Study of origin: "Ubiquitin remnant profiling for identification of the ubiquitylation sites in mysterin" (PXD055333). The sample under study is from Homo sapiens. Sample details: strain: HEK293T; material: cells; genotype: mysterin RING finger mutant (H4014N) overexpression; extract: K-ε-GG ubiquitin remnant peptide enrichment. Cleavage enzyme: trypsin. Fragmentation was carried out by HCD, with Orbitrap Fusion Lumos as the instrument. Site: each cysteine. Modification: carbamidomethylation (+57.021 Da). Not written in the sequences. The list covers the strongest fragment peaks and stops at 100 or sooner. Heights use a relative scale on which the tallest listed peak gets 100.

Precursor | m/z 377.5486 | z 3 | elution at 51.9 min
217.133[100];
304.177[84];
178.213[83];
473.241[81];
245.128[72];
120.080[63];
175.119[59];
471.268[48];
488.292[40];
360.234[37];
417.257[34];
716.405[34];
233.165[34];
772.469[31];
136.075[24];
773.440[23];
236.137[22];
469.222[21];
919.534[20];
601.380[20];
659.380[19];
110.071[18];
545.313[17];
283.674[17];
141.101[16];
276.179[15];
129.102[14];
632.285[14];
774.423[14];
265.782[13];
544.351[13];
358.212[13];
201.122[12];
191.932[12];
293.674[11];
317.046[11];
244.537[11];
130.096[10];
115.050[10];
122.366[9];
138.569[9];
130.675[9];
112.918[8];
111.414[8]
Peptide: PFLDIQK(gg)R
Confidence in the match: high
Modified residues: a diglycine remnant of ubiquitin on K7; Chemical formula: C51H83N15O14; Mass error: -0.4 ppm; Bonds covered: 6 of 7; Species: Homo sapiens; Precursor neutral mass: 1129.624 Da; Stretches of unproven order: P1-F2
Fragment annotation:
120.08 imm. F
175.12 y1
217.13 a2
245.13 b2
358.21 b3
417.26 y2
473.24 b4
545.31 y3